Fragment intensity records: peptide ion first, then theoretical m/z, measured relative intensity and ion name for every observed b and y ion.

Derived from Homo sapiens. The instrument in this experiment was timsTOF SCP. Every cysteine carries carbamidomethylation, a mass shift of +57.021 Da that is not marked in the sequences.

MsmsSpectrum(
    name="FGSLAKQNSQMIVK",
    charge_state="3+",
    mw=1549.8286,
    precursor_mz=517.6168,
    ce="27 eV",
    ions={1075.593: (281, "y9"), 947.498: (359, "y8"), 819.439: (380, "y7"), 705.396: (514, "y6"), 702.387: (514, "y13^2"), 673.877: (352, "y12^2"), 630.361: (197, "y11^2"), 618.364: (289, "y5"), 573.819: (366, "y10^2"), 538.300: (640, "y9^2"), 490.306: (127, "y4"), 246.181: (999, "y2")}
)

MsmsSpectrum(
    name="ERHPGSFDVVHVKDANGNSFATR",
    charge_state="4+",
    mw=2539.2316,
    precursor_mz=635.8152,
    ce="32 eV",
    ions={1124.548: (125, "b10"), 937.449: (214, "y9"), 926.411: (428, "b8"), 866.411: (297, "y8"), 752.369: (446, "y7"), 664.316: (202, "b6"), 640.323: (345, "y12^2"), 631.307: (131, "b11^2"), 581.304: (559, "y5"), 577.284: (380, "b5"), 562.778: (464, "b10^2"), 513.244: (476, "b9^2"), 494.272: (357, "y4"), 463.709: (999, "b8^2"), 423.210: (619, "b3"), 347.204: (113, "y3"), 332.662: (309, "b6^2"), 286.151: (315, "b2"), 276.167: (119, "y2"), 260.635: (488, "b4^2")}
)

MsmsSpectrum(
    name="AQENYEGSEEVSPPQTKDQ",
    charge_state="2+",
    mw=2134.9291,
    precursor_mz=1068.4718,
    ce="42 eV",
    ions={900.442: (405, "y8"), 813.410: (999, "y7"), 735.294: (405, "b6"), 716.357: (468, "y6"), 606.252: (594, "b5"), 491.246: (291, "y4"), 390.198: (544, "y3")}
)

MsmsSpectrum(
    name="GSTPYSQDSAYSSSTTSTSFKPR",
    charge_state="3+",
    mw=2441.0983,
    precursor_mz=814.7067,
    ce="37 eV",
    ions={1285.638: (551, "y12"), 1099.006: (126, "y20^2"), 1050.479: (999, "y19^2"), 1024.542: (103, "y9"), 968.948: (356, "y18^2"), 861.402: (218, "y16^2"), 822.447: (471, "y7"), 803.889: (873, "y15^2"), 735.415: (804, "y6"), 724.854: (551, "y13^2"), 721.315: (838, "b7"), 634.367: (896, "y5"), 547.335: (884, "y4"), 512.775: (655, "y9^2"), 506.225: (678, "b5"), 462.251: (723, "y8^2"), 411.727: (746, "y7^2"), 400.267: (368, "y3"), 317.687: (700, "y5^2")}
)

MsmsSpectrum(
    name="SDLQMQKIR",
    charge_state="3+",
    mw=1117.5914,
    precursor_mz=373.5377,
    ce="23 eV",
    ions={675.397: (712, "y5"), 575.249: (684, "b5"), 544.357: (835, "y4"), 516.287: (862, "y8^2"), 416.298: (739, "y3"), 288.203: (999, "y2")}
)

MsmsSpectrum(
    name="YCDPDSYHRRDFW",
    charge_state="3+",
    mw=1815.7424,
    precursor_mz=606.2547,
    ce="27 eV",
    ions={916.454: (141, "y6"), 827.347: (898, "y12^2"), 779.395: (252, "y5"), 747.331: (807, "y11^2"), 733.299: (148, "b11^2"), 689.818: (999, "y10^2"), 651.208: (198, "b5"), 641.292: (175, "y9^2"), 623.294: (161, "y4"), 583.778: (494, "y8^2"), 540.262: (209, "y7^2"), 458.730: (387, "y6^2"), 439.128: (212, "b3"), 352.166: (151, "y2"), 324.101: (430, "b2")}
)

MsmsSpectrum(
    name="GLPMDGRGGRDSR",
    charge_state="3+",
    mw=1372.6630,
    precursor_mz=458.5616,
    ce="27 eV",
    ions={841.398: (292, "b9"), 727.356: (154, "b7"), 602.286: (487, "y11^2"), 556.767: (430, "b11^2"), 553.760: (455, "y10^2"), 488.239: (731, "y9^2"), 430.726: (601, "y8^2"), 402.215: (382, "y7^2"), 392.692: (463, "b8^2"), 377.178: (999, "y3"), 262.151: (901, "y2")}
)